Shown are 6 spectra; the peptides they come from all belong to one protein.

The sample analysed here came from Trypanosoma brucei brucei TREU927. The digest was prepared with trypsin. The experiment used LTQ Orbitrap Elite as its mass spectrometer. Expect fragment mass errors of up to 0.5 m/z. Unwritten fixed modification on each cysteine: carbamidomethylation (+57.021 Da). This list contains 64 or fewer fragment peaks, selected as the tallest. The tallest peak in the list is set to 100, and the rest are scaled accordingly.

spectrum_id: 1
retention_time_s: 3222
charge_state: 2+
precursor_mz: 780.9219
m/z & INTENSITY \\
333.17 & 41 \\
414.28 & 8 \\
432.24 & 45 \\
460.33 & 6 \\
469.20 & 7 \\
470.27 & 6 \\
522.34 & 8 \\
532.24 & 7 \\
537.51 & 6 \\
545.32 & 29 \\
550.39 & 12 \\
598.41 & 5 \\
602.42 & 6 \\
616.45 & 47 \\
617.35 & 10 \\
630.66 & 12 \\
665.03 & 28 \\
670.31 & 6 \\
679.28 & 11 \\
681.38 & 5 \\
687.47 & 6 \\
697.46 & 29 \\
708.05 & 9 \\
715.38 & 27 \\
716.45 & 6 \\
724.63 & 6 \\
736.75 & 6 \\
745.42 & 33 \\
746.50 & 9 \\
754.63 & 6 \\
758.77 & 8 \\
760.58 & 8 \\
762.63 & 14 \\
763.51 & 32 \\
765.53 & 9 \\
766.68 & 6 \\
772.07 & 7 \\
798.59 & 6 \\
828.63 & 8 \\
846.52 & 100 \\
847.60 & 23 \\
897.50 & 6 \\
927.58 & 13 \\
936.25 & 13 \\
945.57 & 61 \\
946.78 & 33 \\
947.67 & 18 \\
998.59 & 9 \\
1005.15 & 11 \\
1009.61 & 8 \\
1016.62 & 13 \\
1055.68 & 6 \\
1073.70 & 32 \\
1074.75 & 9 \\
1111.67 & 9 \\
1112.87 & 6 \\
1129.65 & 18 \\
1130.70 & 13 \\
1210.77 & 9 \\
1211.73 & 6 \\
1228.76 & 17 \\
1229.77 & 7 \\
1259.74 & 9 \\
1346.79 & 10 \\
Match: LTSWQVTEAIVGTR
Confidence: 99%
Annotated peaks:
y3	333.17
y4-H2O	414.28
y4	432.24
a4	460.33
y10++	537.51
y5	545.32
y6 or b5	616.45
y11++	630.66
y12-H2O++	665.03
a6	687.47
b6-H2O	697.46
b6	715.38
b6 isotope	716.45
y13++	724.63
y7	745.42
y7 isotope	746.50
prec-H2O++	772.07
b7-H2O	798.59
y8	846.52
y8 isotope	847.60
b8-H2O or y9-H2O	927.58
y9	945.57
b9-H2O	998.59
b9	1016.62
y10-H2O	1055.68
y10	1073.70
y10 isotope	1074.75
b10-H2O	1111.67
b10-H2O isotope	1112.87
b10	1129.65
b10 isotope	1130.70
b11-H2O	1210.77
b11	1228.76
b11 isotope	1229.77
y11	1259.74
y12	1346.79

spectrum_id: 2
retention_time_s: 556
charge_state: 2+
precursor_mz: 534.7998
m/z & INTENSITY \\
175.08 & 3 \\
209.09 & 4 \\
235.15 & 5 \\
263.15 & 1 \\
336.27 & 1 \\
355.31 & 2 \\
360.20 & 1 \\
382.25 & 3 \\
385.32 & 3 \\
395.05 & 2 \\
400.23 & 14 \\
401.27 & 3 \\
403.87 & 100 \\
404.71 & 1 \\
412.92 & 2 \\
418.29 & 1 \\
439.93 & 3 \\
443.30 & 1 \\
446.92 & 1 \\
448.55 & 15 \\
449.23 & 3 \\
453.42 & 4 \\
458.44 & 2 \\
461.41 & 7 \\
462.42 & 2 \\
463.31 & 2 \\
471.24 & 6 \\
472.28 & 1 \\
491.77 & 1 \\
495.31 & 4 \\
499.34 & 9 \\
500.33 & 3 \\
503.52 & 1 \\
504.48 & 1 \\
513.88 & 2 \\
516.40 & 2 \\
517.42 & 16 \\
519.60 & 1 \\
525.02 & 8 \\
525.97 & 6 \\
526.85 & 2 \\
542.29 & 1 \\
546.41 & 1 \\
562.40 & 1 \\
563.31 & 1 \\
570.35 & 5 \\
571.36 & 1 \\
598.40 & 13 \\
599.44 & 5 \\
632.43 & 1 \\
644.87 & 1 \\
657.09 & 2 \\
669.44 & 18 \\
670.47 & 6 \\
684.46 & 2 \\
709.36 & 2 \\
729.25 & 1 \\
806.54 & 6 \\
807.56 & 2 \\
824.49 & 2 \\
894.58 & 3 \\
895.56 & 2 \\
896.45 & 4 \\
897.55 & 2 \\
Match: YVHAVNPIR
Confidence: 99%
Annotated peaks:
y1	175.08
a2	235.15
b3-H2O	382.25
y3	385.32
b3	400.23
b3 isotope	401.27
y7++	403.87
b4	471.24
b4 isotope	472.28
y4	499.34
y4 isotope	500.33
b5	570.35
b5 isotope	571.36
y5	598.40
y5 isotope	599.44
y6	669.44
y6 isotope	670.47
y7	806.54
y7 isotope	807.56
b8	894.58
b8 isotope	895.56

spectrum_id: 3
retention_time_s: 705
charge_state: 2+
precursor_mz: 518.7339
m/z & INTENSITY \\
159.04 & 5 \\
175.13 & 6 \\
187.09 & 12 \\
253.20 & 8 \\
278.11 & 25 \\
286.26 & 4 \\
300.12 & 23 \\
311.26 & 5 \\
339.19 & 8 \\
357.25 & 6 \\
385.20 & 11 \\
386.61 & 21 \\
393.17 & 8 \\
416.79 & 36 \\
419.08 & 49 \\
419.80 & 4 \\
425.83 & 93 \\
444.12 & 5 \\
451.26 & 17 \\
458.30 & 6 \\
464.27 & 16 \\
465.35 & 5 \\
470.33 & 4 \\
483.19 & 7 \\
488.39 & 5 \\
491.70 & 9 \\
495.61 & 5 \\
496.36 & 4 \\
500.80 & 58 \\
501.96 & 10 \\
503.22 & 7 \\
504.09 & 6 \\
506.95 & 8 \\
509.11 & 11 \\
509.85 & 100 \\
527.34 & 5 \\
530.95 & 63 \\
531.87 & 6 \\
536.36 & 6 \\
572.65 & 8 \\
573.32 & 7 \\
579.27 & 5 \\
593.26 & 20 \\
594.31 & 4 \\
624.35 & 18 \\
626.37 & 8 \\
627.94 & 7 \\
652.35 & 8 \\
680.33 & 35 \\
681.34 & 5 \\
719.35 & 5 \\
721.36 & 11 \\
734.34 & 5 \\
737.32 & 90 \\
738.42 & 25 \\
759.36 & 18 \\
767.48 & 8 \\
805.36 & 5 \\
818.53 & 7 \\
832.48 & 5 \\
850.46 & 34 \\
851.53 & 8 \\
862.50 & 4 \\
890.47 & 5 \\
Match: ADLGSEADMK
Confidence: 99%
Annotated peaks:
a2	159.04
b2	187.09
y2	278.11
b3	300.12
b4-H2O	339.19
b4	357.25
y3	393.17
y8++	425.83
b5	444.12
y4	464.27
y4 isotope	465.35
y9++	483.19
prec-H2O++	509.85
b6	573.32
y5	593.26
y5 isotope	594.31
b7-H2O	626.37
y6	680.33
y6 isotope	681.34
y7-H2O	719.35
y7	737.32
y7 isotope	738.42
b8	759.36
y8-H2O	832.48
y8	850.46
y8 isotope	851.53
b9	890.47

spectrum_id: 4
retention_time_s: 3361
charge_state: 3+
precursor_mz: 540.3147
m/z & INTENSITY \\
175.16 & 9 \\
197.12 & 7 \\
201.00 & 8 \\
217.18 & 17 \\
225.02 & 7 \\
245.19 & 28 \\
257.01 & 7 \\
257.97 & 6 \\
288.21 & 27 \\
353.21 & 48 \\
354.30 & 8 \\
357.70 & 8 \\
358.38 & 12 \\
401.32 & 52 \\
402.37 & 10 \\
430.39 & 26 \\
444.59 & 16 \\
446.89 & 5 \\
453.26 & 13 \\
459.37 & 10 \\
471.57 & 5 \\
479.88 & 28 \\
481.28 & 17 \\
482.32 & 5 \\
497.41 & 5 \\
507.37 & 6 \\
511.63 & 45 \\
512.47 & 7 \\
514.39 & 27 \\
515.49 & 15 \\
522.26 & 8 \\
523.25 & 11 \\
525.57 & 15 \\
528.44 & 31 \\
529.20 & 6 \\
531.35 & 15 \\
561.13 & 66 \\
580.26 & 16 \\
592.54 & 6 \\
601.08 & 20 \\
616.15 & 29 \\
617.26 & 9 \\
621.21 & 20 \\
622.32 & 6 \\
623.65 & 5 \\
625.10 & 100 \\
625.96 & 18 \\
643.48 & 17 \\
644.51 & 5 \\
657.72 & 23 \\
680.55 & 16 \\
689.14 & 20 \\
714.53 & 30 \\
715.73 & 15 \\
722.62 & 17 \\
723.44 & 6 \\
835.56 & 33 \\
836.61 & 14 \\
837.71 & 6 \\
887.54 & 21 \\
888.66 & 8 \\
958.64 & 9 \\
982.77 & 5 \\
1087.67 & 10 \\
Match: ELQQVHGLAELLLR
Confidence: 99%
Annotated peaks:
y1	175.16
y2	288.21
b3-H2O	353.21
b3-H2O isotope	354.30
y6++	357.70
y3	401.32
y3 isotope	402.37
b8++	453.26
b9-H2O++	479.88
b4-H2O	481.28
y9++	511.63
y4	514.39
y10++	561.13
b5-H2O	580.26
b11-H2O++	601.08
y11++	625.10
y5	643.48
y5 isotope	644.51
y12++	689.14
y6	714.53
y6 isotope	715.73
b8-H2O	887.54
b8-H2O isotope	888.66

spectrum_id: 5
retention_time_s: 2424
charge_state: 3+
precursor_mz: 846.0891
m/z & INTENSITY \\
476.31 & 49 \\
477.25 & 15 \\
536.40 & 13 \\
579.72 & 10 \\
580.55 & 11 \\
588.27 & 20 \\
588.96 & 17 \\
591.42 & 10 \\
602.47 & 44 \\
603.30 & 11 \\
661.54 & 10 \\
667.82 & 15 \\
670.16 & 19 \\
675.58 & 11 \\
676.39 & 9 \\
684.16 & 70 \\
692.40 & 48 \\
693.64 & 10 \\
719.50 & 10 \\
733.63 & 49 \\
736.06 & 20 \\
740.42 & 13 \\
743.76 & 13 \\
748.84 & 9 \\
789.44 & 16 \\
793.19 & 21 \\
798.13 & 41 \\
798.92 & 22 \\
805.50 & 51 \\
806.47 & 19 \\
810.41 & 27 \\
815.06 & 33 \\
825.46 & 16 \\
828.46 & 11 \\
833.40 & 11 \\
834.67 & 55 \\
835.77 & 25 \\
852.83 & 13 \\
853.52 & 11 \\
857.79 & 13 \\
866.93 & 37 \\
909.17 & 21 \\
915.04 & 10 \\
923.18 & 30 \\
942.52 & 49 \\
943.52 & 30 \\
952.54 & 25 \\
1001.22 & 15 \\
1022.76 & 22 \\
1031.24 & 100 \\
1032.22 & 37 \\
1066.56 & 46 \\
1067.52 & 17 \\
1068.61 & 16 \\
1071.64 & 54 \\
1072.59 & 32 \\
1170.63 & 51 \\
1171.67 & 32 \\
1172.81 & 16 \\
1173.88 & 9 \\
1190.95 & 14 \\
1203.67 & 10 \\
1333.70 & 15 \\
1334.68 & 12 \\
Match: RYSEGFLVNHYVEHLTDTTVR
Confidence: 99%
Annotated peaks:
y4	476.31
y4 isotope	477.25
y9++ or b4	536.40
y5	591.42
b10++	602.47
y11++ or y17+++	667.82
b11++	684.16
y6	692.40
b12++	733.63
y12++	736.06
b6	740.42
y13++	793.19
b13++	798.13
y7	805.50
y7 isotope	806.47
a7	825.46
b7	853.52
b15++	923.18
y8	942.52
y8 isotope	943.52
b8	952.54
y17++	1001.22
b17++	1031.24
b9	1066.56
b9 isotope	1067.52
y9	1071.64
y9 isotope	1072.59
y10	1170.63
y10 isotope	1171.67
y20++	1190.95
b10	1203.67
y11	1333.70
y11 isotope	1334.68

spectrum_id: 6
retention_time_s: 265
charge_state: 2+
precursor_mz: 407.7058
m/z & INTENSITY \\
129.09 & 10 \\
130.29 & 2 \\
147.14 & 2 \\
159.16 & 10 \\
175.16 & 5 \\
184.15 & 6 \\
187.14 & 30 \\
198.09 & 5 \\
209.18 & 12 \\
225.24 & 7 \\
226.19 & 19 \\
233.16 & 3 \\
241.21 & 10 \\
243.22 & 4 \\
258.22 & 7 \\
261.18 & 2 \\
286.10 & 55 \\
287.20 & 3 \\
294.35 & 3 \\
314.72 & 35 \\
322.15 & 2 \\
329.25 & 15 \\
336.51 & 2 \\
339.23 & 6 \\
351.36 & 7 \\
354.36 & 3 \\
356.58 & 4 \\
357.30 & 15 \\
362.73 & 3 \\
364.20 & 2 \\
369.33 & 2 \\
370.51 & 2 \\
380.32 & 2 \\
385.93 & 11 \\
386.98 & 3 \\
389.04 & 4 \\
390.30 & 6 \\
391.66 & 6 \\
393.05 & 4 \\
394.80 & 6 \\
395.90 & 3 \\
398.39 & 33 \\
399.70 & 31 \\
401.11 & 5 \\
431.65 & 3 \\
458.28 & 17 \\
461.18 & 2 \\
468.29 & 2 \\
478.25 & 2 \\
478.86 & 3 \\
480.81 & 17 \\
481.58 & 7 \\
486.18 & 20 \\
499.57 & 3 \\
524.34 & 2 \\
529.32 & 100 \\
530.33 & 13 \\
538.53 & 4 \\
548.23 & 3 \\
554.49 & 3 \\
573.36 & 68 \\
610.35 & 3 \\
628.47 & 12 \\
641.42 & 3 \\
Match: DAVAEPGR
Confidence: 99%
Annotated peaks:
a2	159.16
y1	175.16
b2	187.14
a3	258.22
b3	286.10
y6++	314.72
y3	329.25
b4-H2O	339.23
b4	357.30
prec-H2O++	398.39
y4	458.28
b5-H2O	468.29
b5	486.18
y5	529.32
y5 isotope	530.33
y6-H2O	610.35
y6	628.47

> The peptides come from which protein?
Fungal lipase-type domain-containing protein (Tb09.211.4580, Q38D50).

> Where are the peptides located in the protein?
ELQQVHGLAELLLR (91-104), DAVAEPGR (189-196), LTSWQVTEAIVGTR (197-210), YVHAVNPIR (339-347), ADLGSEADMK (383-392), RYSEGFLVNHYVEHLTDTTVR (462-482).

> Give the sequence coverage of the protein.
Out of 524 residues, 76; that is 15%.